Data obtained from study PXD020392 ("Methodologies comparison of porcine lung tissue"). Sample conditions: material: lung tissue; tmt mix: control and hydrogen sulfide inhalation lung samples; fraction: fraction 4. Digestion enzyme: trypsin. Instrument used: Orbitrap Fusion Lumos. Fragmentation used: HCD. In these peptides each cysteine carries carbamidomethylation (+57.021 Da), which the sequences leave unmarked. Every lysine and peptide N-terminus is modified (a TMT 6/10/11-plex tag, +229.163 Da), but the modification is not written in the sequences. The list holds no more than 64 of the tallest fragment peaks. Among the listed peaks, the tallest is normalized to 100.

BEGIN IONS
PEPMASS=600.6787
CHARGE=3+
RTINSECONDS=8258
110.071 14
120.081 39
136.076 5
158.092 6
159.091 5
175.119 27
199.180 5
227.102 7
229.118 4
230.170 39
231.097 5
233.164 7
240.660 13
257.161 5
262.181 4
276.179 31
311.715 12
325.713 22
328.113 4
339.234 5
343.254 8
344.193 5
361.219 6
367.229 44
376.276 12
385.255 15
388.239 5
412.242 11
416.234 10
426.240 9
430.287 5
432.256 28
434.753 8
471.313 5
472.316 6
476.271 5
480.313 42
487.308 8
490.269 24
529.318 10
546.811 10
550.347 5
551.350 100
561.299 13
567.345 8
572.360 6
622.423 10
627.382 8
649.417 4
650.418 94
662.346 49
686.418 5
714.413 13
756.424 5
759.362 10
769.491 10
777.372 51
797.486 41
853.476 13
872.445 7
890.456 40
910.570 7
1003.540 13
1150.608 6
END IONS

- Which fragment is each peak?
  y1 = 175.12, y3 = 361.22, y4 = 432.26, y5 = 561.30, y6 = 662.35, y7 = 777.37, y8 = 890.46, y9 = 1003.54, y10 = 1150.61, b1 = 367.23, b2 = 480.31, b2^2 = 240.66, b3 = 551.35, b3^2 = 276.18, b4 = 650.42, b4^2 = 325.71, b5 = 797.49, b6 = 910.57, y1-NH3 = 158.09, y2-NH3 = 257.16, y3-NH3 = 344.19, y7-H2O = 759.36, y8-H2O = 872.45, a1 = 339.23, a4 = 622.42, a5 = 769.49, int LD = 229.12, int TE = 231.10, immonium H = 110.07, immonium F = 120.08, cleaved tag = 230.17

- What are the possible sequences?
  HLAVFLLDTEASVR
Certainty: very strong